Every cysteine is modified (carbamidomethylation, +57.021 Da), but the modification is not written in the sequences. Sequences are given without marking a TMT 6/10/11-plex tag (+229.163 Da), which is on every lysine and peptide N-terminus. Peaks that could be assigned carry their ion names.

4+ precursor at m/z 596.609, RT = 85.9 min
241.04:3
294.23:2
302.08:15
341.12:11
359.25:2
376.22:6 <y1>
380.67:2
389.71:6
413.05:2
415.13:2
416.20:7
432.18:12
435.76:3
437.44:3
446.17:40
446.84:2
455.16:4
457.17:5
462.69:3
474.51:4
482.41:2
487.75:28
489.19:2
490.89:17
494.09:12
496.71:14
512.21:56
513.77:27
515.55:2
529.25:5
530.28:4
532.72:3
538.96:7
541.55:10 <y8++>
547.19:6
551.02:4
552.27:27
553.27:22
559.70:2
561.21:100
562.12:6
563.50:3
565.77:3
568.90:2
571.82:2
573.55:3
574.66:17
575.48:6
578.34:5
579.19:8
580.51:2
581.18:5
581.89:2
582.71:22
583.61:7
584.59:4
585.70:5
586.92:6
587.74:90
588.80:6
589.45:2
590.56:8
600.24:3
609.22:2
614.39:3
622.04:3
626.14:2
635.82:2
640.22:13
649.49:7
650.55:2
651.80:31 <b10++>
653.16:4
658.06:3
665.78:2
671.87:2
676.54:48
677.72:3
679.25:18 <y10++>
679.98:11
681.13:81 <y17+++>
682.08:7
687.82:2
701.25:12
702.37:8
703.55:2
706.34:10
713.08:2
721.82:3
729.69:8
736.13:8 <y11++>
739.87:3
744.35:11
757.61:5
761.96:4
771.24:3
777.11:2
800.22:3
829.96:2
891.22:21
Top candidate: IEANAGQLYLTGVVVLHK 98%
Theoretical neutral mass: 2382.4041 Da; Explained intensity: 15%; Backbone bonds with an ion: 5 of 17; From protein: U4/U6 small nuclear ribonucleoprotein Prp3 (Prpf3, Q922U1); Protein's organism: Mus musculus; Observed mass: 2382.407 Da; Order taken from the database: E2-Q7, Y9-L10, T11-H17

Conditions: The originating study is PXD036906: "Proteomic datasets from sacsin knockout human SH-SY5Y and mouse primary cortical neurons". Source organism: Mus musculus. The peptides come from proteins digested with trypsin. Precursor fragmentation: CID. Fragments were measured at unit resolution, so match them within 0.5 m/z.